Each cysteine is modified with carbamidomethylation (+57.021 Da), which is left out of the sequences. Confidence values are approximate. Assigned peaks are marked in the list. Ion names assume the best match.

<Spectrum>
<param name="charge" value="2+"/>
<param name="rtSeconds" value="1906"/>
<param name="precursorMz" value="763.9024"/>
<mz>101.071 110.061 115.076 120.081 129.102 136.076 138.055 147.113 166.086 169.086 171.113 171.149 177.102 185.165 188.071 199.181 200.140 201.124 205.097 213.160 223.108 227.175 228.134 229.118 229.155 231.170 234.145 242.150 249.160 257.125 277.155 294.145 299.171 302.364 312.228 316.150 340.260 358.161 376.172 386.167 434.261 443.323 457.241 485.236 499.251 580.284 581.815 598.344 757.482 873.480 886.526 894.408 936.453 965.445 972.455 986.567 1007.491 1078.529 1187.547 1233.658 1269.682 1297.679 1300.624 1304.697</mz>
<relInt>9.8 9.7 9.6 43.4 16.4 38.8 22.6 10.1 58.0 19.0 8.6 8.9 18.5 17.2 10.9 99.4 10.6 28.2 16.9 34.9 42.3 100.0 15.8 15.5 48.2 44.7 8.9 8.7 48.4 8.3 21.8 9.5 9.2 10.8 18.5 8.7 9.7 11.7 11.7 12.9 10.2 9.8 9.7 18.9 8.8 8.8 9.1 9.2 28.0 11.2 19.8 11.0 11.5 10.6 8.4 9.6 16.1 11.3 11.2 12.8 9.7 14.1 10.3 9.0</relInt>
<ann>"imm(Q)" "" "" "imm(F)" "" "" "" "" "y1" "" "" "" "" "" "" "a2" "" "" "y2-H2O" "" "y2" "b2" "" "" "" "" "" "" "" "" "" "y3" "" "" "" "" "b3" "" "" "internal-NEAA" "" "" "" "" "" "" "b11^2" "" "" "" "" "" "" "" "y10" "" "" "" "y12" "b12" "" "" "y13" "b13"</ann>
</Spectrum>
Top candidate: IIISQGGHLNEAAGF (confidence 0.99)
Theoretical neutral mass: 1525.7889 Da; Intensity explained: 37%; Backbone bonds with an ion: 7 of 14; Measured neutral mass: 1525.790 Da; Termini: one end was not made by the enzyme; Residues whose order the peaks leave open: S4-Q5, G6-E11

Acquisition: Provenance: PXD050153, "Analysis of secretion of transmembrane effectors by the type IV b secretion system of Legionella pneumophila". Sampled organism(s): Legionella pneumophila. Digestion of the proteins employed trypsin. These are HCD spectra acquired on Q Exactive.